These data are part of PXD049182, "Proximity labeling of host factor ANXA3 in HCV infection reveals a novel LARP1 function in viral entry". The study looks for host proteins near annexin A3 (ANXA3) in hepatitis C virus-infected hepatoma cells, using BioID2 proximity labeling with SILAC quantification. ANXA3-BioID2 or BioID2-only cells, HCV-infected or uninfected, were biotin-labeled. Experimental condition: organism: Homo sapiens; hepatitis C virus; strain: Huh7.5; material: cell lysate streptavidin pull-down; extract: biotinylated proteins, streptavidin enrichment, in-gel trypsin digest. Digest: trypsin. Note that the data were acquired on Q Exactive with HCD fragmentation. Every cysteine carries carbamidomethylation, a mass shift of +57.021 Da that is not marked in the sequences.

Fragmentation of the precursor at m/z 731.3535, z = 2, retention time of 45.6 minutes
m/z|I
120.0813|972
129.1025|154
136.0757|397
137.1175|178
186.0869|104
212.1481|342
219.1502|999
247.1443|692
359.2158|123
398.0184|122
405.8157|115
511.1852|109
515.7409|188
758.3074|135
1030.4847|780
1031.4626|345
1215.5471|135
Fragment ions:
| m/z | ion |
|---|---|
| 212.15 | y(2) |
| 359.22 | y(3) |
| 1030.48 | y(9) |
| 515.74 | y(9)++ |
| 1215.55 | y(11) |
| 247.14 | b(2) |
| 137.12 | y(1)-H2O |
| 219.15 | a(2) |
| 186.09 | int(AN) |
| 120.08 | imm. F |
Potential peptides: {"VFANPEDCVAFGK(+8)": "85%"}
Mods: a heavy SILAC label on K13
Elemental formula: C59[13C]6H96N14[15N]2O20S
Theoretical neutral mass: 1460.6849 Da
Matched intensity: 77%
Bond coverage: 4 of 12
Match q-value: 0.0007
Protein: Microsomal glutathione S-transferase 1 (MGST1, P10620)
Residues the ladder does not order: V1-F2, A3-N4, P5-A10, G12-K13